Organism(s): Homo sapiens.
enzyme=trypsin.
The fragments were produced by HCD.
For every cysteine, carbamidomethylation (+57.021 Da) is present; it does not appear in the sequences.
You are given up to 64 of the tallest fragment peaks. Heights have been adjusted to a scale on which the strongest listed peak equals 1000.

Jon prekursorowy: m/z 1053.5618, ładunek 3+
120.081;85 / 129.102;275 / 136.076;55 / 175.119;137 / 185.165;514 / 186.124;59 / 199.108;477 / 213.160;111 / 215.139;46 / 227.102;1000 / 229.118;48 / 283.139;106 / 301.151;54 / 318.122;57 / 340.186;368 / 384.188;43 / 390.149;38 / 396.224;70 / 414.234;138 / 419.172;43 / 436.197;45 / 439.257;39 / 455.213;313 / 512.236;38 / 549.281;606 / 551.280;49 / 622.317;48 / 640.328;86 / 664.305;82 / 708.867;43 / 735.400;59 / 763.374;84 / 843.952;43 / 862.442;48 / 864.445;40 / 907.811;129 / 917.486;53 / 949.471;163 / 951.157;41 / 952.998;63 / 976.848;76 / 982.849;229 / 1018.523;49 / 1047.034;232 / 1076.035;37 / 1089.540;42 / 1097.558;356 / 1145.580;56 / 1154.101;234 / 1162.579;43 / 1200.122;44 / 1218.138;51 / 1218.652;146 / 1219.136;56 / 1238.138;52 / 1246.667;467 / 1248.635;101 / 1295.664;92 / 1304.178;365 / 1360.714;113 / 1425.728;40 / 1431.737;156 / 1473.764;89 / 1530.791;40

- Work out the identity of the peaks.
    175.12 y1+
  436.20 y3+
  549.28 y4+
  664.31 y5+
  763.37 y6+
  862.44 y7+
  949.47 y8+
  1162.58 y10+
  1431.74 y13+
  1530.79 y14+
  843.95 y15++
  917.49 y16++
  953.00 y17++
  1018.52 y18++
  1047.03 y19++
  1097.56 y20++
  1154.10 y21++
  1218.14 y22++
  1246.67 y23++
  1304.18 y24++
  1360.71 y25++
  1473.76 y27++
  982.85 y27+++
  213.16 b2+
  439.26 b4+
  318.12 y2-NH3+
  419.17 y3-NH3+
  1238.14 y23-NH3++
  1295.66 y24-NH3++
  185.17 a2+
  186.12 int GK
  199.11 int PT
  215.14 int LT
  227.10 int PE
  229.12 int LN(+0.98)
  301.15 int N(+0.98)GK
  340.19 int IPE
  384.19 int PTAN
  414.23 int LN(+0.98)GK
  455.21 int PELN(+0.98)
  512.24 int PELN(+0.98)G
  640.33 int PELN(+0.98)GK
  120.08 immonium F

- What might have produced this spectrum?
  VIPELN(+0.98)GKLTGMAFRVPTANVSVVDLTCR, 99%